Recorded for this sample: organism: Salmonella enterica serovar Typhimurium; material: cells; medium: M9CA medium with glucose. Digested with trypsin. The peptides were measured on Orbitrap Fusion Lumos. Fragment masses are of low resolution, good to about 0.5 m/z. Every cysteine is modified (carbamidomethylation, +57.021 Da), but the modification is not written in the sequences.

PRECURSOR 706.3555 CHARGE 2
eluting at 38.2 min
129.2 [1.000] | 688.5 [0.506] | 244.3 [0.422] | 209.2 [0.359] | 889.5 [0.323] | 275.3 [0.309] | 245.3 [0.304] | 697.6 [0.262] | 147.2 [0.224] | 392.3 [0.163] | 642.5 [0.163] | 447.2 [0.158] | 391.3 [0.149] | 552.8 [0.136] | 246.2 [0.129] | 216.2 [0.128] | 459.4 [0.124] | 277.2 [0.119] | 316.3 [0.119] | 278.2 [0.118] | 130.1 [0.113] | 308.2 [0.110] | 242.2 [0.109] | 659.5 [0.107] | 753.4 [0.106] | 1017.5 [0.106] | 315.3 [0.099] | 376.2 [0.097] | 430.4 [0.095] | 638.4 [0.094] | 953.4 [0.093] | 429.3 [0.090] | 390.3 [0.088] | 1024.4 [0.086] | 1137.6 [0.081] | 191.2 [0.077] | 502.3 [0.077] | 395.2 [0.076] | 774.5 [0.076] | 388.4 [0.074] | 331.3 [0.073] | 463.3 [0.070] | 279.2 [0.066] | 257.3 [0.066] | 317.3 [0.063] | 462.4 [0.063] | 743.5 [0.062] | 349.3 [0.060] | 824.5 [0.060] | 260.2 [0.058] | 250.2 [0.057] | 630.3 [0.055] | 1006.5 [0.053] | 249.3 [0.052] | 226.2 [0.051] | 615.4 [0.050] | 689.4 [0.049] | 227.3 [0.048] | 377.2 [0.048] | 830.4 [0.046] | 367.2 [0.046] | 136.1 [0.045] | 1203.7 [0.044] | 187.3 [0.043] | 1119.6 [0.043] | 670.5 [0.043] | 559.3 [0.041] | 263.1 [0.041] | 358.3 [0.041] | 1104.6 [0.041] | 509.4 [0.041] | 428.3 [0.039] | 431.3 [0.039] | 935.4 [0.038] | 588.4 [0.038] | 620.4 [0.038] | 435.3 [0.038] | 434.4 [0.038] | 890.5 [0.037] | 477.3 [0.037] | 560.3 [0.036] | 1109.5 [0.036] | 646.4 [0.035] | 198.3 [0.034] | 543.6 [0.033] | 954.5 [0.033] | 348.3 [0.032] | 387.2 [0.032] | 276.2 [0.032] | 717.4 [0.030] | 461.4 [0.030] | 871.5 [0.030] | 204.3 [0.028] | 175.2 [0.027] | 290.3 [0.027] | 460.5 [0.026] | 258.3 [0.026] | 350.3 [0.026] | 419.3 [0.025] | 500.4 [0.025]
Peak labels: 147.2: y1, 275.3: y2, 388.4: y3, 459.4: y4, 588.4: y5, 659.5: y6, 774.5: y7, 889.5: y8, 1017.5: y9, 509.4: y9^2, 1104.6: y10, 552.8: y10^2, 1203.7: y11, 209.2: b2, 308.2: b3, 395.2: b4, 638.4: b6, 753.4: b7, 824.5: b8, 953.4: b9, 1024.4: b10, 1137.6: b11, 129.2: y1-H2O, 257.3: y2-H2O, 642.5: y6-NH3, 871.5: y8-H2O, 191.2: b2-H2O, 620.4: b6-H2O, 935.4: b9-H2O, 1006.5: b10-H2O, 1119.6: b11-H2O, 367.2: a4, 1109.5: a11, 697.6: p-H2O^2, 460.5: y4 isotope, 890.5: y8 isotope, 954.5: b9 isotope
Ranking:
1. EGVSKDDAEALKK, carrying a sodium ion in place of a proton (+21.982 Da) at an undetermined site (90%)
Precursor neutral mass: 1410.696 Da